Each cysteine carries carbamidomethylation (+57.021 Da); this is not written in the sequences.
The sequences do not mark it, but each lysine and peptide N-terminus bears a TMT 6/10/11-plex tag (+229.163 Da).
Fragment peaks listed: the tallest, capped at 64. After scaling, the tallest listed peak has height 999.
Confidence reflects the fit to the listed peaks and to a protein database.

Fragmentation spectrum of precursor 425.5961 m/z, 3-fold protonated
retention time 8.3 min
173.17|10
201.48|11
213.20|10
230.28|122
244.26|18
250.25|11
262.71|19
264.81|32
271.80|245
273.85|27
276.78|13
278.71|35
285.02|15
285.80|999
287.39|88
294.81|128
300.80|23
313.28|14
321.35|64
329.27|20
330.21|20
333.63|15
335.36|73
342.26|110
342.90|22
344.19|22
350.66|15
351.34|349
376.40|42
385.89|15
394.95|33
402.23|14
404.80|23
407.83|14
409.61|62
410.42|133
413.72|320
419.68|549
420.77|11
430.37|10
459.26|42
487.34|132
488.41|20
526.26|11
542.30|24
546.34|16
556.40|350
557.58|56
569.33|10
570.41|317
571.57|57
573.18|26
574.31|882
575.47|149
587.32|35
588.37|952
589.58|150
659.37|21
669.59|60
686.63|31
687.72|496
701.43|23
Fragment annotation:
- y1 +K, 376.40
- y3 +PT, 574.31
- y4 +L, 687.72
- y4^2, 344.19
- y5^2 +T, 394.95
- b2 +EQ, 487.34
- b3 +T, 588.37
- b3^2, 294.81
- b4 +L, 701.43
- b4^2, 351.34
- b3-18, 570.41
- b4-18^2, 342.26
- precursor-18^3, 419.68
- b2 isotope, 488.41
- b3-18 isotope, 571.57
- y3 isotope, 575.47
Best match: EQTLPTK
Confidence: 95%
Also possible: none
PTMs: only the fixed ones
Molecular formula: C51[13C]8H101N11[15N]2O17
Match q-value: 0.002
Protein: Homeobox protein DBX1 (DBX1, A6NMT0)
Protein's organism: Homo sapiens
Order not shown by the fragments: E1-Q2, P5-T6

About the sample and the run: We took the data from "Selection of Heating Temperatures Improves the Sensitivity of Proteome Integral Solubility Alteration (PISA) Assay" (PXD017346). Sample organism: Homo sapiens. The study evaluates how the choice of heating temperatures affects the sensitivity of the proteome integral solubility alteration (PISA) thermal shift assay. Human cell line lysate was treated with a ligand (here 10 mM NAD) or control, heated at selected temperatures (52 and 54 °C), and the soluble fractions were compared by TMT-based quantitative proteomics. Experimental condition: material: cell line lysate. The sample was digested using trypsin. MS2 spectra: CID, acquired on Orbitrap Fusion. Fragment masses are of low resolution, good to about 0.5 m/z.